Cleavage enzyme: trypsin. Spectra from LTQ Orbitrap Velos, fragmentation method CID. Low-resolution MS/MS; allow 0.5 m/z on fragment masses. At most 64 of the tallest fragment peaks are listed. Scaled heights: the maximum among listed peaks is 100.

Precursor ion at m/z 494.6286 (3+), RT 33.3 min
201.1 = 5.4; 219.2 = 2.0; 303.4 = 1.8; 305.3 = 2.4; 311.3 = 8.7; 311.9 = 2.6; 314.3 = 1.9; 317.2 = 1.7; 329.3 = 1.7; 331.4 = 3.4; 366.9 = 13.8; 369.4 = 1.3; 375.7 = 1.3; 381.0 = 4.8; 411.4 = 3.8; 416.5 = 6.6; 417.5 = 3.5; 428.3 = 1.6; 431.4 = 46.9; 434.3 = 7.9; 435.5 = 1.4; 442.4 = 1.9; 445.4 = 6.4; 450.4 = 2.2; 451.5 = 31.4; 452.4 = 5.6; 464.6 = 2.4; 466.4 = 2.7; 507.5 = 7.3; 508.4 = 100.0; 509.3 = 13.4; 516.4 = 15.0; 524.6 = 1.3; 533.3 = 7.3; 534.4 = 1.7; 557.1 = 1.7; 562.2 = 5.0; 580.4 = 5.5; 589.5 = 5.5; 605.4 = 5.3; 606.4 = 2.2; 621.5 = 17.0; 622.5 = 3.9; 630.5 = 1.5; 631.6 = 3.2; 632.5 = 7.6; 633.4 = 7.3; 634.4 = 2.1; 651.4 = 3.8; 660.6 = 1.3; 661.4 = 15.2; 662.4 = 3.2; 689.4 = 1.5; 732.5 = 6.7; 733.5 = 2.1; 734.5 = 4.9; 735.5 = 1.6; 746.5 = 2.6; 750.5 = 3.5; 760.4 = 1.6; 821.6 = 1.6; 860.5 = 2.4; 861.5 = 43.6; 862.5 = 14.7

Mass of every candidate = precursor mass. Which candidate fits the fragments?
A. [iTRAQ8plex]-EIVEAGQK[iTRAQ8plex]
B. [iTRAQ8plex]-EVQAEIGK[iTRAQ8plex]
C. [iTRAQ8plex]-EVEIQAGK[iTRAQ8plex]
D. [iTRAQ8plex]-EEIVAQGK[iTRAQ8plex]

B, namely [iTRAQ8plex]-EVQAEIGK[iTRAQ8plex]. Count of matched b and y ions: 3 for A, 14 for B, 6 for C and 4 for D.

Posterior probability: 0.99
Interpreted peaks: 451.5 y1+, 508.4 y2+, 621.5 y3+, 311.3 y3++, 750.5 y4+, 411.4 y5++, 533.3 b2+, 661.4 b3+, 732.5 b4+, 861.5 b5+, 431.4 b5++, 366.9 b4++ or y4-H2O++, 452.4 y1+ M+1, 509.3 y2+ M+1, 534.4 b2+ M+1, 622.5 y3+ M+1, 662.4 b3+ M+1, 862.5 b5+ M+1